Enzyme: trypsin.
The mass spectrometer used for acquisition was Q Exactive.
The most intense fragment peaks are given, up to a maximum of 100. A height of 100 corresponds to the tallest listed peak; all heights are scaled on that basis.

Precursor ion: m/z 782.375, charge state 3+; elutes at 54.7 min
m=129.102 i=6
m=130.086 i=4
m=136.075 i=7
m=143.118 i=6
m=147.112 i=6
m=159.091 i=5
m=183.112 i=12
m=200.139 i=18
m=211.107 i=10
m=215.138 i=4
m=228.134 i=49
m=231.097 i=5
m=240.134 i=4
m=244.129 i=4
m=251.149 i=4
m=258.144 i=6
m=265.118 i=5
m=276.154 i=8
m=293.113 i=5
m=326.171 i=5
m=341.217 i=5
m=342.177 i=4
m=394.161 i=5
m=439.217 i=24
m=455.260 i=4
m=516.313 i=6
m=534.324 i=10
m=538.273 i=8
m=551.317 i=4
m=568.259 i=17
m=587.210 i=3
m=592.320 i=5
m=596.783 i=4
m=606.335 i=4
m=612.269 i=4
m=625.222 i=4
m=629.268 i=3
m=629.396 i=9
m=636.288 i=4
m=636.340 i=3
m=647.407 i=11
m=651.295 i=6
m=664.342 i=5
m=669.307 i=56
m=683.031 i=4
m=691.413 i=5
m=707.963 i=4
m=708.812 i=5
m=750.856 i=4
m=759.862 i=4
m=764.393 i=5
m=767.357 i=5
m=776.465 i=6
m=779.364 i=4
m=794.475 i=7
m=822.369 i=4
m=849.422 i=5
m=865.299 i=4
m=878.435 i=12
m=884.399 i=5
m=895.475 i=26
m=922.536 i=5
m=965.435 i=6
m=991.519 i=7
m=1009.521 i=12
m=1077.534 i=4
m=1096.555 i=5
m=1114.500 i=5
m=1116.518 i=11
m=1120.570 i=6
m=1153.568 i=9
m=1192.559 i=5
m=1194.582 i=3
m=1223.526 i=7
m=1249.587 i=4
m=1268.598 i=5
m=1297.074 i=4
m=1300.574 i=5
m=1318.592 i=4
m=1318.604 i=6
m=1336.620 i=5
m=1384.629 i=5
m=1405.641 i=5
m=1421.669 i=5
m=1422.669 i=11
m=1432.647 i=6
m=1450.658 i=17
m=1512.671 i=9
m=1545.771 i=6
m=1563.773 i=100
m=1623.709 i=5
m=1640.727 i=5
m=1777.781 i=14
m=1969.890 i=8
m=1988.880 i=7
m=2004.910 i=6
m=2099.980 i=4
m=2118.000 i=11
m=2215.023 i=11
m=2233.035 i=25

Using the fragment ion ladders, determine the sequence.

Precursor record: m/z 782.375 | charge 3+ | neutral mass 2344.103 Da.

For the y series, read from the C-terminus and start from water plus a proton (19.018):
y1 147.112: +128.094 = K
y2 276.154: +129.042 = E
y3 439.217: +163.063 = Y
y4 568.259: +129.042 = E
y5 669.307: +101.048 = T
y7 895.475: +226.168 = tentatively L/I + L/I
y8 1009.521: +114.046 = N
y9 1096.555: +87.034 = S
y10 1153.568: +57.013 = G
y11 1268.598: +115.030 = D
y13 1512.671: +244.073 = maybe D + E, or M(+15.99) + P; order not shown
y14 1640.727: +128.056 = Q
y15 1777.781: +137.054 = H
y17 2004.910: +227.129 = maybe A + R, or L/I + N, or Q + V; order not shown
y18 2118.000: +113.090 = L/I
Last y -> MH+ (whole peptide): 227.11 = maybe L/I + N, or Q + V; order not shown

b ladder from the N-terminus, baseline proton = 1.007:
b2 228.134: +227.127 = maybe A + R, or L/I + N, or Q + V; order not shown
b3 341.217: +113.083 = L/I
b4 455.260: +114.043 = N
b(n) 1077.534: +622.274 = a stretch that the mass alone does not identify
b(n) 1192.559: +115.025 = D
b(n) 1249.587: +57.028 = G
b(n) 1336.620: +87.033 = S
b(n) 1450.658: +114.038 = N

Joining the ladders at b 455.260 and y 1777.781: 113.08 = L/I

So far the sequence reads {227.127}LNLHQ{244.073}DGSN{226.168}TEYEK, with masses in place of the unread parts. L is written for L/I.

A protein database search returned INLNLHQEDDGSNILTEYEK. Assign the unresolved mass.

Gap 227.127 -> IN (227.127)
Gap 244.073 -> ED (244.070)
Gap 226.168 -> IL (226.168)
Its calculated mass is 2344.118 Da, and the precursor gives 2344.103.

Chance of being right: 0.90
Labelled peaks: y1 at 147.11, y2 at 276.15, y3 at 439.22, y4 at 568.26, y5 at 669.31, y7 at 895.48, y8 at 1009.52, y9 at 1096.56, y10 at 1153.57, y11 at 1268.60, y13 at 1512.67, y14 at 1640.73, y15 at 1777.78, y17 at 2004.91, y18 at 2118.00, y19(2+) at 1116.52, b2 at 228.13, b3 at 341.22, b4 at 455.26, b9 at 1077.53, b10 at 1192.56, b10(2+) at 596.78, b11 at 1249.59, b12 at 1336.62, b13 at 1450.66, y1-H2O at 129.10, y1-NH3 at 130.09, y2-H2O at 258.14, y5-H2O at 651.30, y8-H2O at 991.52, y14-NH3 at 1623.71, y18-H2O at 2099.98, y19-NH3 at 2215.02, b2-NH3 at 211.11, b5-NH3 at 551.32, b12-H2O at 1318.60, b13-H2O at 1432.65, a2 at 200.14, int. LT at 215.14, int. TE at 231.10, int. LH at 251.15, int. EY-CO at 265.12, int. EY at 293.11, int. NLN at 342.18, int. TEY at 394.16, imm. Y at 136.08